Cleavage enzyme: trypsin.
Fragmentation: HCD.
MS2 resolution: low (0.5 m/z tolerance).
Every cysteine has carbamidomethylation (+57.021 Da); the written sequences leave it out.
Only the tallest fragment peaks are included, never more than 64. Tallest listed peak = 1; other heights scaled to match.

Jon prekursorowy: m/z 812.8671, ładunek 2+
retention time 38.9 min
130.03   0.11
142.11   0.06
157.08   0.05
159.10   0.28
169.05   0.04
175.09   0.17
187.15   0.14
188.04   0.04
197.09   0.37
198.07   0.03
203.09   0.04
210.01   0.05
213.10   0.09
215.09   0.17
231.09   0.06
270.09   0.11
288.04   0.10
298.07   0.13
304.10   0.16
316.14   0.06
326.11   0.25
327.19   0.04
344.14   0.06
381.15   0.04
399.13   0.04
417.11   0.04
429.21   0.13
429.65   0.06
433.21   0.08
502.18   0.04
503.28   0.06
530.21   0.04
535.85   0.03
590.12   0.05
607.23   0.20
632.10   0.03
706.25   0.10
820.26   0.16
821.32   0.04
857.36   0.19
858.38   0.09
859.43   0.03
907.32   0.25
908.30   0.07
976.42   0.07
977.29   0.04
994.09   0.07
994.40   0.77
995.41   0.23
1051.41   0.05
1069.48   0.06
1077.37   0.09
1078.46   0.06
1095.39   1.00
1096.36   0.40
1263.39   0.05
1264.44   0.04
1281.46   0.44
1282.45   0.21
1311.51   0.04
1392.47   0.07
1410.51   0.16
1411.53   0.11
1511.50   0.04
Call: LTEWTNSNVM(ox)EER
How sure: 98%
Alternative assignments: nothing close
Elemental formula: C67H105N19O26S; Calculated monoisotopic mass: 1623.7199 Da; Mass error: -0.1 ppm; Bond coverage: 8 of 12; Residues the ladder does not order: N6-M10
Labelled peaks: 157.08 [y1-H2O], 159.10 [imm(W)], 175.09 [y1], 187.15 [a2], 197.09 [b2-H2O], 215.09 [b2], 304.10 [y2], 316.14 [a3], 326.11 [b3-H2O], 344.14 [b3], 433.21 [y3], 502.18 [a4], 530.21 [b4], 706.25 [y11²⁺], 976.42 [y8-H2O], 994.40 [y8], 995.41 [y8 iso1], 1077.37 [y9-H2O], 1095.39 [y9], 1096.36 [y9 iso1], 1281.46 [y10], 1282.45 [y10 iso1], 1392.47 [y11-H2O], 1410.51 [y11], 1411.53 [y11 iso1], 1511.50 [y12]